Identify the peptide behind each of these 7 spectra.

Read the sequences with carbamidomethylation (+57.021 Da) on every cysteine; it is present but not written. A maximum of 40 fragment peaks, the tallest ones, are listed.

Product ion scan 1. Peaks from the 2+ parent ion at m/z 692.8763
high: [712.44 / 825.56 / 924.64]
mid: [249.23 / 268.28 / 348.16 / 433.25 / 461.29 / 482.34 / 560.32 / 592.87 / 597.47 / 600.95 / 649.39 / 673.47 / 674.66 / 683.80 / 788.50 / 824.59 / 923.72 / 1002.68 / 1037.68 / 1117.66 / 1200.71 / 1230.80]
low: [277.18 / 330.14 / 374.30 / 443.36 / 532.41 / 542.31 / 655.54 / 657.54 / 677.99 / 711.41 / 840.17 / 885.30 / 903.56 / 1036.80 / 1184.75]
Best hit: SPYIVLDDVDIK(+8) (99%)
PTMs: a heavy SILAC label on K12
Formula: C57[13C]6H101N11[15N]2O21
Precursor mass error: +0.3 ppm
Bond coverage: 11 of 11
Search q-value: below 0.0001
Marked peaks: y2 = 268.28, y4 = 482.34, y5 = 597.47, y6 = 712.44, y7 = 825.56, y8 = 924.64, y9 = 1037.68, y10 = 1200.71, y10 2+ = 600.95, y11 2+ = 649.39, b3 = 348.16, b4 = 461.29, b5 = 560.32, b6 = 673.47, b7 = 788.50, b8 = 903.56, b9 = 1002.68, b10 = 1117.66, b11 = 1230.80, b3-H2O = 330.14, b4-H2O = 443.36, b5-H2O = 542.31, b6-H2O = 655.54, a4 = 433.25, a5 = 532.41, b6 isotope = 674.66

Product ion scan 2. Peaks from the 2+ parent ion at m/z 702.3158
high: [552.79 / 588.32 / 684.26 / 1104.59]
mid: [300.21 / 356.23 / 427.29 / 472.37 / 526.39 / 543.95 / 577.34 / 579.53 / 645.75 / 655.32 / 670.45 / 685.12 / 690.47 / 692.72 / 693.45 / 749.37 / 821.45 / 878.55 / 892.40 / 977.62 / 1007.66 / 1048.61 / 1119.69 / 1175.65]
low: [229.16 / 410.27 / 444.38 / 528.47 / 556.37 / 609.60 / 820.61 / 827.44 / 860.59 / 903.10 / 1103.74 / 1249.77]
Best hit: IDAPDAEDM(ox)QFK(+8) (99%)
PTMs: oxidation on M9 and a heavy SILAC label on K12
Formula: C53[13C]6H90N12[15N]2O23S
Precursor mass error: +0.3 ppm
Bond coverage: 7 of 11
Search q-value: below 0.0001
Marked peaks: y4 = 577.34, y6 = 821.45, y7 = 892.40, y8 = 1007.66, y9 = 1104.59, y9 2+ = 552.79, y10 = 1175.65, y10 2+ = 588.32, b2 = 229.16, b3 = 300.21, b8 = 827.44, b11 = 1249.77, y9-H2O 2+ = 543.95, y10-H2O 2+ = 579.53, parent-H2O 2+ = 693.45

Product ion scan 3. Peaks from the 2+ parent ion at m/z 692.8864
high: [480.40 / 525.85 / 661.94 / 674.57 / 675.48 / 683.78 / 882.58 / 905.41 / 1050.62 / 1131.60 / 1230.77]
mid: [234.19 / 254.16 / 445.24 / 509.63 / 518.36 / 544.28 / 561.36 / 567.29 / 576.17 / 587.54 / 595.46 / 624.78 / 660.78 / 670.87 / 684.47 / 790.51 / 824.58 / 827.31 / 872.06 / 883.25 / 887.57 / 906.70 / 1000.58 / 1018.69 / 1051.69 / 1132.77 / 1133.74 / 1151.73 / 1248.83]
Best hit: K(+8)PTPENDDILVK(+8) (99%)
PTMs: a heavy SILAC label on K1 and a heavy SILAC label on K12
Formula: C48[13C]12H101N11[15N]4O21
Precursor mass error: +0.1 ppm
Bond coverage: 10 of 11
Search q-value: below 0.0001
Marked peaks: y2 = 254.16, y4 = 480.40, y5 = 595.46, y7 = 824.58, y9 = 1050.62, y9 2+ = 525.85, y10 = 1151.73, y11 = 1248.83, b2 = 234.19, b5 = 561.36, b6 = 675.48, b7 = 790.51, b8 = 905.41, b9 = 1018.69, b10 = 1131.60, b11 = 1230.77, y10-H2O = 1133.74, y10-H2O 2+ = 567.29, b5-NH3 = 544.28, b8-H2O = 887.57, b9-H2O = 1000.58, parent-H2O 2+ = 683.78, y9 isotope = 1051.69, b10 isotope = 1132.77

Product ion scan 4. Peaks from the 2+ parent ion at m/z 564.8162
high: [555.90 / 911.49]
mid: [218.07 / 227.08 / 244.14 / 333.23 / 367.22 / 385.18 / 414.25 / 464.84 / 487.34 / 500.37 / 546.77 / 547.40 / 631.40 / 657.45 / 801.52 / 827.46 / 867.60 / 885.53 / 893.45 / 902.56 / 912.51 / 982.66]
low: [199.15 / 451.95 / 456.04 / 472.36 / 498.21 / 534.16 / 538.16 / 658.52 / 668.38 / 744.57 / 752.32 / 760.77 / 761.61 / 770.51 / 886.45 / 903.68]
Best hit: (+26)-EATGLGLKDAK (85%); alternatively none of these (15%)
PTMs: an acetaldehyde adduct on the N-terminus
Precursor mass error: -0.7 ppm
Bond coverage: 9 of 10
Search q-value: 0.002
Marked peaks: y2 = 218.07, y3 = 333.23, y6 = 631.40, y7 = 744.57, y8 = 801.52, y9 = 902.56, y9 2+ = 451.95, y10 2+ = 487.34, b2 = 227.08, b4 = 385.18, b5 = 498.21, b7 = 668.38, b9 = 911.49, b10 = 982.66, y9-NH3 = 885.53, b4-H2O = 367.22, b9-H2O = 893.45, a2 = 199.15, parent-H2O 2+ = 555.90, y9-NH3 isotope = 886.45, y9 isotope = 903.68, b9 isotope = 912.51

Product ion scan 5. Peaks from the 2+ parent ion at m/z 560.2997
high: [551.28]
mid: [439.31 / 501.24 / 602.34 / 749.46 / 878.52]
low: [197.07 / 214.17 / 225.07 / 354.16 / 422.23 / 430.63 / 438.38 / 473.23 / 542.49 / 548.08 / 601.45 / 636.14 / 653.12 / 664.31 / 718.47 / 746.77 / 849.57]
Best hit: QIEFYGNLK(+8) (99%)
PTMs: a heavy SILAC label on K9
Formula: C46[13C]6H78N10[15N]2O15
Precursor mass error: -0.3 ppm
Bond coverage: 4 of 8
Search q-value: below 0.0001
Marked peaks: y4 = 439.31, y5 = 602.34, y6 = 749.46, y7 = 878.52, b3-NH3 = 354.16, b4-NH3 = 501.24, b5-NH3 = 664.31, parent-H2O 2+ = 551.28

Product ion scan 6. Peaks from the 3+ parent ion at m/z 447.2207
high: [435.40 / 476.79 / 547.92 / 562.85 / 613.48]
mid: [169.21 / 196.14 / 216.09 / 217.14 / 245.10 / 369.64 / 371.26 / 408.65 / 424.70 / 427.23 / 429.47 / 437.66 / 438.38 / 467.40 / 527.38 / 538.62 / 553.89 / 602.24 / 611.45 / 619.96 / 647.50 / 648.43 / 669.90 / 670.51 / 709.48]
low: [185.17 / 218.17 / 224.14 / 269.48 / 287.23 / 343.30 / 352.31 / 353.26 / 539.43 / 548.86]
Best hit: TNATVDSLTDHR(+10) (99%)
PTMs: a heavy SILAC label on R12
Formula: C47[13C]6H88N14[15N]4O22
Precursor mass error: -0.0 ppm
Bond coverage: 7 of 11
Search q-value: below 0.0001
Marked peaks: y3 = 437.66, y4 = 538.62, y7 2+ = 427.23, y8 2+ = 476.79, y9 2+ = 527.38, y10 2+ = 562.85, y11 2+ = 619.96, b3-H2O = 269.48, y4 isotope = 539.43

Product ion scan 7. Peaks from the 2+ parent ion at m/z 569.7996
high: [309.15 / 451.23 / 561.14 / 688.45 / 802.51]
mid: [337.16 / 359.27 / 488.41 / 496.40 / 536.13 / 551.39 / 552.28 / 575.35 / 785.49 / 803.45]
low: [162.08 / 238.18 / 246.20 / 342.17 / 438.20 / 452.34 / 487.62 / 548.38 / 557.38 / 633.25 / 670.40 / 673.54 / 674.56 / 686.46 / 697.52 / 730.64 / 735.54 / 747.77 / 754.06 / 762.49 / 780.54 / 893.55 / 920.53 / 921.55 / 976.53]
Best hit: (+26)-FYNLSEIAR (85%); alternatively none of these (15%)
PTMs: an acetaldehyde adduct on the N-terminus
Precursor mass error: +2.4 ppm
Bond coverage: 6 of 8
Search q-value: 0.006
Marked peaks: y2 = 246.20, y3 = 359.27, y4 = 488.41, y5 = 575.35, y6 = 688.45, y7 = 802.51, b2 = 337.16, b3 = 451.23, b7 = 893.55, y5-H2O = 557.38, y6-H2O = 670.40, y7-NH3 = 785.49, b5-H2O = 633.25, b6-H2O = 762.49, a2 = 309.15, parent-H2O 2+ = 561.14, b3 isotope = 452.34, y7 isotope = 803.45

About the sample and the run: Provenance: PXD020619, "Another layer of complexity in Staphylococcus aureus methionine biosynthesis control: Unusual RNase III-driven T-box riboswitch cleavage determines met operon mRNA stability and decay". The sample originates from Staphylococcus aureus subsp. aureus str. Newman. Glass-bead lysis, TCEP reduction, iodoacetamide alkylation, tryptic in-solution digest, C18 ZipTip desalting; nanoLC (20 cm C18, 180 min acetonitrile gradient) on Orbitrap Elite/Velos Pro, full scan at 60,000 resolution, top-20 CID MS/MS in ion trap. Digested with trypsin. Fragment masses are of low resolution, good to about 0.5 m/z.